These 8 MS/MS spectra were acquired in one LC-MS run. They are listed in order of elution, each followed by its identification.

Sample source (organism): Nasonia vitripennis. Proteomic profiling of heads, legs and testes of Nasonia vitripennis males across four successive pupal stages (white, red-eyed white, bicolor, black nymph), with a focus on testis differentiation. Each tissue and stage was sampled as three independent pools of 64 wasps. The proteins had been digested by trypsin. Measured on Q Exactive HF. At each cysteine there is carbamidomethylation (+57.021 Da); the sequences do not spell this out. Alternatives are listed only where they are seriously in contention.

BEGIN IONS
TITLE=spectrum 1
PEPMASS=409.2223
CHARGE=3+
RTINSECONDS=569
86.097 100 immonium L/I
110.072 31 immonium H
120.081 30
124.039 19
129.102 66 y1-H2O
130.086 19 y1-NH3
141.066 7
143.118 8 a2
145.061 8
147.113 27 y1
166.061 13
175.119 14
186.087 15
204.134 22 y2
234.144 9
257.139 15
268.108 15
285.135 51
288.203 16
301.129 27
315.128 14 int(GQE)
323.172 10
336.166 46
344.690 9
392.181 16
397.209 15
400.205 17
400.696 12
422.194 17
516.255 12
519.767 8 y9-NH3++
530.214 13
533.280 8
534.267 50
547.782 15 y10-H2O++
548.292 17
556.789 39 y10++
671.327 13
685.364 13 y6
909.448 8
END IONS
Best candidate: IGQEIHTKDGK
P(correct): 90%
Intensity explained: 42%
Neutral mass: 1224.645 Da

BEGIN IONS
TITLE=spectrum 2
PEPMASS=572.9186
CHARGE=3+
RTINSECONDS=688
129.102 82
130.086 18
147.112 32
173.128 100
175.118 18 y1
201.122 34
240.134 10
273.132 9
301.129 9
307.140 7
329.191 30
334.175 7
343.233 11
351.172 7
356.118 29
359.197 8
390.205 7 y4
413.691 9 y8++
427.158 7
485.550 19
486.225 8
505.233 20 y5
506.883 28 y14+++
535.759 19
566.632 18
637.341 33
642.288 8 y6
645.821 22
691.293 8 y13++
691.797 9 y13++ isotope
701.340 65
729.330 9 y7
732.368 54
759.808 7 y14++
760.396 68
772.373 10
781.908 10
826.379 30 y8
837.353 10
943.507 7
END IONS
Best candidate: TPHYGSM(+15.99)TPSHDAGSR
P(correct): 90%
Intensity explained: 17%
Neutral mass: 1715.734 Da

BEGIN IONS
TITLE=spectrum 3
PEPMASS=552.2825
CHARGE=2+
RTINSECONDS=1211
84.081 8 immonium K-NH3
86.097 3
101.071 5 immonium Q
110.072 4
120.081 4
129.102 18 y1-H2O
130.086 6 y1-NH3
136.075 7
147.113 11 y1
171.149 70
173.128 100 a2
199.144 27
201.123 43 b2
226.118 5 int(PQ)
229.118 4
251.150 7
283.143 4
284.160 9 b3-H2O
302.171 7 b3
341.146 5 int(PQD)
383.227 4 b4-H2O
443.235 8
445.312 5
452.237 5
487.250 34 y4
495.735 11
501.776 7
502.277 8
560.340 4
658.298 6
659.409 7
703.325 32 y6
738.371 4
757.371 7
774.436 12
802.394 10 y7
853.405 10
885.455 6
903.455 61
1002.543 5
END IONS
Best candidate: TVTVSEPQDK
P(correct): 99%
Intensity explained: 50%
Neutral mass: 1102.550 Da

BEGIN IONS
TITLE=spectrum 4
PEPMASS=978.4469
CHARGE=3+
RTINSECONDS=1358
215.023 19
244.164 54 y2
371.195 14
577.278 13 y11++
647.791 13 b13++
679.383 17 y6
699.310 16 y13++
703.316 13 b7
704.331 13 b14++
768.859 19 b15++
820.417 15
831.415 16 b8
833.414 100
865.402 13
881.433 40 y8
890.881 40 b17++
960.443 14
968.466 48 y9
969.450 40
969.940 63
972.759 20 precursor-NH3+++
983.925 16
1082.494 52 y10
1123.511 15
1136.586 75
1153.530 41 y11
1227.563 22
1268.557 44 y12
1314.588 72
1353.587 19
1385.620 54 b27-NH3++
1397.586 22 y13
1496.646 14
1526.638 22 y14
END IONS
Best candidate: TKDSEAAKSDSSSIEEDANSSDSGYKPK
P(correct): 90%
Intensity explained: 52%
Neutral mass: 2932.319 Da

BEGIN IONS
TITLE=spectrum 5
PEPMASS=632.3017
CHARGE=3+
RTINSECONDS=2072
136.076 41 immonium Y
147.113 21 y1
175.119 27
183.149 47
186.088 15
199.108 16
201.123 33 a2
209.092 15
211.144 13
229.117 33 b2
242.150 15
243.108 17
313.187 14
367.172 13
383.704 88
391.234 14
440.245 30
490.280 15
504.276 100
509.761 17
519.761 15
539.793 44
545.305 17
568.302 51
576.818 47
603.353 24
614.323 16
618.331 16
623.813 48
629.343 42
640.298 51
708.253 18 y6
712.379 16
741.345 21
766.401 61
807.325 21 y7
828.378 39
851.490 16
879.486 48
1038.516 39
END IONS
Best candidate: VEEPSKYGVVVCNDDGK
P(correct): 90%
Intensity explained: 14%
Neutral mass: 1893.883 Da

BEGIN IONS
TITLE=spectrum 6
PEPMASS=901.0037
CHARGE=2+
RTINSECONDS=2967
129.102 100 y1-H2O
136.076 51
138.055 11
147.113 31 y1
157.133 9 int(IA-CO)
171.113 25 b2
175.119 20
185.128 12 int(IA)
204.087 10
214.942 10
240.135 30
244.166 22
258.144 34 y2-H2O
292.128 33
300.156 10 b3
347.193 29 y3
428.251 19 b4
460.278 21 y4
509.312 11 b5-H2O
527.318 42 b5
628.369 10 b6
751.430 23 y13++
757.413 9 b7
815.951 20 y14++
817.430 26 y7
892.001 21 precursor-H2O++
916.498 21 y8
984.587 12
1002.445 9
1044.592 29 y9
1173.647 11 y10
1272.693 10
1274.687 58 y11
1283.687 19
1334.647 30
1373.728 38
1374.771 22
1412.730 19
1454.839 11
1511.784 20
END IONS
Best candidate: VAEKVTEKVVEEIAEK
P(correct): 99%
Intensity explained: 60%
Neutral mass: 1799.993 Da

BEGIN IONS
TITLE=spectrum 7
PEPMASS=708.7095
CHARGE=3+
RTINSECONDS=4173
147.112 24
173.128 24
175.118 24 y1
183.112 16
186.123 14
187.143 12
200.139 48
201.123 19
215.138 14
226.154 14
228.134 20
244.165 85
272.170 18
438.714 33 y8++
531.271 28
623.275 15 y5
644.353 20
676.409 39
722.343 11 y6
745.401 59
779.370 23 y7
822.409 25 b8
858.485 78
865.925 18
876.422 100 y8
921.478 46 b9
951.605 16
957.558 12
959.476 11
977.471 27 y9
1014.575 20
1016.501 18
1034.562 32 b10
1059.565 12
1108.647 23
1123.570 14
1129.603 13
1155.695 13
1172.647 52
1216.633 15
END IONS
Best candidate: VGTQHDLAVLITPGVTESMR
P(correct): 90%
Intensity explained: 30%
Neutral mass: 2123.107 Da
Apparently also in the isolation window: LSSDGVLTICVPR, 2+, precursor 708.88. Ions: b2 201.12, y2 272.17, y4 531.27, y5 644.35, y6 745.40, y7 858.49, y8 957.56, y9 1014.58, y10 1129.60, y11 1216.63

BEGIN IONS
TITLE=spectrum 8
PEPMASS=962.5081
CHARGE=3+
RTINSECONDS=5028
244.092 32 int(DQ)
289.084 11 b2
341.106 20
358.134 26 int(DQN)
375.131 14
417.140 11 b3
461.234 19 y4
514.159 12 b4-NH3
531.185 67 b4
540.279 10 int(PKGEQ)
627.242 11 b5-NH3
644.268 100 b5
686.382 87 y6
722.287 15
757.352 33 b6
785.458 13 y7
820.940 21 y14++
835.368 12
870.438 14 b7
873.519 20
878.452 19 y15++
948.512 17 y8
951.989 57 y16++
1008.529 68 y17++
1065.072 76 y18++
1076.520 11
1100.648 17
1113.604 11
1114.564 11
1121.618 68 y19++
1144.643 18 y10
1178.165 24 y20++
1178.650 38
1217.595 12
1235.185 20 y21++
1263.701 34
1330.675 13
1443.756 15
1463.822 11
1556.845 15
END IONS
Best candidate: (+42.01)-MDQNLLLLFDRPNEPVYVPKGEQK
P(correct): 90%
Intensity explained: 76%
Neutral mass: 2884.502 Da